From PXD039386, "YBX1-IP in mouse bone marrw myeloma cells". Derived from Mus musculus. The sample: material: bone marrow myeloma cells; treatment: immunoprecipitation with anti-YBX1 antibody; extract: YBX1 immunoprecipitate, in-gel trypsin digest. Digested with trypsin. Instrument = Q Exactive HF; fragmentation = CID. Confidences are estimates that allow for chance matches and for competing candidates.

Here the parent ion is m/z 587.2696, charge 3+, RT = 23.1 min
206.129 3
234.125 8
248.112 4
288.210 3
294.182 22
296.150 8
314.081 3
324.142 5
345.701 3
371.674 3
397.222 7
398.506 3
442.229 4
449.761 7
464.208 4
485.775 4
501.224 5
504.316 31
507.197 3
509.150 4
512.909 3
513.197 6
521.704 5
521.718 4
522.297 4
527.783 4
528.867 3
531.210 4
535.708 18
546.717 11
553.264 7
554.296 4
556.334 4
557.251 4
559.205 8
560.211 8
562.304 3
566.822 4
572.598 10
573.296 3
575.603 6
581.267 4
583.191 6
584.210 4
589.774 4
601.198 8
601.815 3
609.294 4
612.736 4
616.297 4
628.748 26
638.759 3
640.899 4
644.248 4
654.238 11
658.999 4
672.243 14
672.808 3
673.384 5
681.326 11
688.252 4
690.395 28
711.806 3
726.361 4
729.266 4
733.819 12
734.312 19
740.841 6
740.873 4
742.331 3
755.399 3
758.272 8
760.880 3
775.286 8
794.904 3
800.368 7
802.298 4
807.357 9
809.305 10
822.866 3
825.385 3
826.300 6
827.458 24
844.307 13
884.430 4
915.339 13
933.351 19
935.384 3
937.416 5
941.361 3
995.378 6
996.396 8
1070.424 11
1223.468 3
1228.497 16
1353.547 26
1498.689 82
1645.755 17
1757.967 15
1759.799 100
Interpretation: (cam)-GFHC(cam)ESSAHWPIFK (weak) or GFH(cam)C(cam)ESSAHWPIFK (weak)
The doubt is over which residue is modified.
Neutral mass: 1758.787 Da
Fragment matches (best match): 294.182 is y2 +FK, 504.316 is y4 +PI, 690.395 is y5 +W, 345.701 is y5(2+), 827.458 is y6 +H, 681.326 is y11(2+), 1498.689 is y12 +H, 1645.755 is y13 +F, 559.205 is b4, 688.252 is b5 +E, 775.286 is b6 +S, 933.351 is b8 +SA, 1070.424 is b9 +H, 535.708 is b9(2+), 628.748 is b10(2+) +W, 1353.547 is b11 +P, 733.819 is b12(2+) +I, 807.357 is b13(2+) +F, 673.384 is y5-NH3, 527.783 is y9-H2O(2+), 672.808 is y11-NH3(2+), 740.841 is y12-H2O(2+), 844.307 is b7-H2O, 915.339 is b8-H2O, 234.125 is a2, 531.210 is a4, 581.267 is precursor-H2O(3+), 1759.799 is precursor, 397.222 is WPI internal